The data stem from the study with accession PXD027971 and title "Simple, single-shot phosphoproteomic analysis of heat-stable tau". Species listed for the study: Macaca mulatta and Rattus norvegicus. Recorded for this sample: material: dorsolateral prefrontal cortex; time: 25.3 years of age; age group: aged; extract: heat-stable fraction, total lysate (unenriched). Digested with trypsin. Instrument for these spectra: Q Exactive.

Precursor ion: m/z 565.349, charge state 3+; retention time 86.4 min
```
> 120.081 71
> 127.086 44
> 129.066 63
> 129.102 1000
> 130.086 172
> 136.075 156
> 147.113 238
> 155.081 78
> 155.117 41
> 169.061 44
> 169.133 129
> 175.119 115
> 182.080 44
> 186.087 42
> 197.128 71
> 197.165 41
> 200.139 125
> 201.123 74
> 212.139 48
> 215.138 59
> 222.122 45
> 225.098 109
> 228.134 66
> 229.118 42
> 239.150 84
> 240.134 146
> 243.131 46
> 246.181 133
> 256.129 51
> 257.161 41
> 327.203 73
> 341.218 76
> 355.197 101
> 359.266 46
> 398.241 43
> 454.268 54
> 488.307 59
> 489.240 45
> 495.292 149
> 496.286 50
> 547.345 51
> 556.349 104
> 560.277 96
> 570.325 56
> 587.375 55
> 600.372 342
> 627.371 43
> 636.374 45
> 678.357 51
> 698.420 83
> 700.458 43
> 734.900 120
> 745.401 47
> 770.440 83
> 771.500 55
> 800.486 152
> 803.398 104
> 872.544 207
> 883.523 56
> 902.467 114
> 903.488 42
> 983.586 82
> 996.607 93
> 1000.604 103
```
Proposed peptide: KIQAEKPVSIPSAVVK
Probability correct: 0.80
Also possible: KQIAEKPVSIPSAVVK - 0.05
The peaks leave doubt about the order of one residue pair.
Observed mass: 1693.025 Da
Peak annotations, assuming the first: 129.102 (y(1)-H2O+) | 130.086 (y(1)-NH3+) | 147.113 (y(1)+) | 212.139 (b(4)-H2O++) | 246.181 (y(2)+) | 256.129 (int(PSA)) | 355.197 (int(EKP)) | 398.241 (b(7)++) | 454.268 (int(EKPV)) | 570.325 (b(5)+) | 600.372 (y(6)+) | 627.371 (y(12)++) | 698.420 (b(6)+) | 800.486 (y(8)+) | 996.607 (y(10)+)